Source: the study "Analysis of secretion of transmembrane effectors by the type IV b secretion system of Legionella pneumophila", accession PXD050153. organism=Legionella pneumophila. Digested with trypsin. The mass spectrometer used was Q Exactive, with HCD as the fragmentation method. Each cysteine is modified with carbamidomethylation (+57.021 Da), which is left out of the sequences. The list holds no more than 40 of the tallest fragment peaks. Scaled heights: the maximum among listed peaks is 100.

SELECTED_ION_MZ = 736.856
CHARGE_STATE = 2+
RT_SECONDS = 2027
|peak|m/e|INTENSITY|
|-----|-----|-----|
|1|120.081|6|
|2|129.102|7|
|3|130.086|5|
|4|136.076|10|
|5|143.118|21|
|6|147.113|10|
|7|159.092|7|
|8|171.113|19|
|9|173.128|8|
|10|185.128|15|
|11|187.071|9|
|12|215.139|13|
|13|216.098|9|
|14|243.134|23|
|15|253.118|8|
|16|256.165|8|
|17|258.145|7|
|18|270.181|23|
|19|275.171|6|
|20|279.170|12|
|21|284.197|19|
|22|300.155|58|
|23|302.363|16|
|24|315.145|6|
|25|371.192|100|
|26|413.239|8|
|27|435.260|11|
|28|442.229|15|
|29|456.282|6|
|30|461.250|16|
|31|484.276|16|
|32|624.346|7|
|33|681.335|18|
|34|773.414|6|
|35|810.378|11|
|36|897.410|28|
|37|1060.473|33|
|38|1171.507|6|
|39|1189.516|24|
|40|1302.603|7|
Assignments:
  129.102 y1-18
  130.086 y1-17
  136.076 immonium Y
  143.118 a2
  147.113 y1
  159.092 immonium W
  171.113 b2
  187.071 EG internal
  215.139 IE-28 internal
  243.134 IE internal
  258.145 y2-17
  275.171 y2
  284.197 b3
  315.145 WQ internal
  413.239 b4
  461.250 y3
  681.335 y5
  810.378 y6
  897.410 y7
  1060.473 y8
  1171.507 y9-18
  1189.516 y9
  1302.603 y10
Top hit: GLIEYSEGYWQK (almost certain, 99%)
Modified residues: none | Formula: C69H97N15O21 | Calculated mass: 1471.6983 Da | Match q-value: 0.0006 | Precursor neutral mass: 1471.697 Da